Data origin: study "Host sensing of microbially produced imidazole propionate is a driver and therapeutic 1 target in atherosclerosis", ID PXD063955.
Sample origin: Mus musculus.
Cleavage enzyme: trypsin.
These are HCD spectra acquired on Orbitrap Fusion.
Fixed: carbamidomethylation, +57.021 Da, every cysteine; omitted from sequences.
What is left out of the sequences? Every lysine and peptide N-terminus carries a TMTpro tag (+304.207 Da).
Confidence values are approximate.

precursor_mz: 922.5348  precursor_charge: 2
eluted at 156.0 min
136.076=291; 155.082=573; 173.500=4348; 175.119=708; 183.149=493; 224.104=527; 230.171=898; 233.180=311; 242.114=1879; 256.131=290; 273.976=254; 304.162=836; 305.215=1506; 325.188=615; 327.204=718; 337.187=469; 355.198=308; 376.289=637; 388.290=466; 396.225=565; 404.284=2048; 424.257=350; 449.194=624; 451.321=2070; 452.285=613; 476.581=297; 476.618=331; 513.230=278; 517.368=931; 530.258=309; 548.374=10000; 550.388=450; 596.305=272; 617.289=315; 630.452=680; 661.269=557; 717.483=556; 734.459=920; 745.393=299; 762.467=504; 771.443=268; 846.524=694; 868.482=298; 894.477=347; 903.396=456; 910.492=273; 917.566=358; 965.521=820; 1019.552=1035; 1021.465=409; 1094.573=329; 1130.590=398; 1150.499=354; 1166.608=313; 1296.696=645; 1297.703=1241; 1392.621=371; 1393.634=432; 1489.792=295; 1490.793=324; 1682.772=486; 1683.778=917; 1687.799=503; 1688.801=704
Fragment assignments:
451.32 → y1
548.37 → y2
404.28 → b1
517.37 → b2
630.45 → b3
717.48 → b4
846.52 → b5
917.57 → b6
1296.70 → b9
910.49 → y5-17
376.29 → a1
136.08 → Y immonium
305.22 → cleaved tag
Possible identities:
1. VILSEAYTDPK (almost certain, 99%)
Modified residues: only the fixed ones
Calculated monoisotopic mass: 1843.0588 Da
Protein: Tumor necrosis factor receptor type 1-associated DEATH domain protein (Tradd, Q3U0V2)
Position in protein: 26-36
Organism: Mus musculus
Order taken from the database: Y7-D9